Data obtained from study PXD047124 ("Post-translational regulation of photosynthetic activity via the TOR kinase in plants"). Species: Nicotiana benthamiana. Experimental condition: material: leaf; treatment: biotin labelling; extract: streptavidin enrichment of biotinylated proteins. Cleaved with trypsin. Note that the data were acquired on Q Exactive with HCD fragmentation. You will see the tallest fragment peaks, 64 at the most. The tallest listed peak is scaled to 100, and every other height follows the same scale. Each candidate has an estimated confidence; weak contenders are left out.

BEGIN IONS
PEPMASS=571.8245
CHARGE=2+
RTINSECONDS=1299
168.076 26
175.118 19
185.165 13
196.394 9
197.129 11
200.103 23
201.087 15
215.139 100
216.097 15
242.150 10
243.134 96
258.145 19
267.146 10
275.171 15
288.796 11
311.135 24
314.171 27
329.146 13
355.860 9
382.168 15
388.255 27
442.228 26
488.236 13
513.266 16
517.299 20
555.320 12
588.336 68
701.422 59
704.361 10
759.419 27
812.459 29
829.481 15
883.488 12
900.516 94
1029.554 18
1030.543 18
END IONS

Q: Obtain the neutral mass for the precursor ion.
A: 1141.634 Da [(m/z − 1.00728) × 2].

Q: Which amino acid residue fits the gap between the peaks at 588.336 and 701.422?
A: Difference 113.086, in line with leucine or isoleucine (L/I) (residue mass 113.084).

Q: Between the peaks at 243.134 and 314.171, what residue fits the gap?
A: The step is 71.037; alanine (A) has residue mass 71.037 and matches it.

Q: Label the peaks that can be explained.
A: y2 = 275.171; y3 = 388.255; y4 = 517.299; y5 = 588.336; y6 = 701.422; y7 = 829.481; y8 = 900.516; y9 = 1029.554; b2 = 243.134; b3 = 314.171; b4 = 442.228; b5 = 555.320; y2-NH3 = 258.145; y7-NH3 = 812.459; y8-NH3 = 883.488; a2 = 215.139; internal-AQ = 200.103; internal-EA = 201.087; internal-QI = 242.150; internal-EAQ-H2O = 311.135; internal-EAQ = 329.146

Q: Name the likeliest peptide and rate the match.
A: LEAQIAELQK
Chance of being right: 99%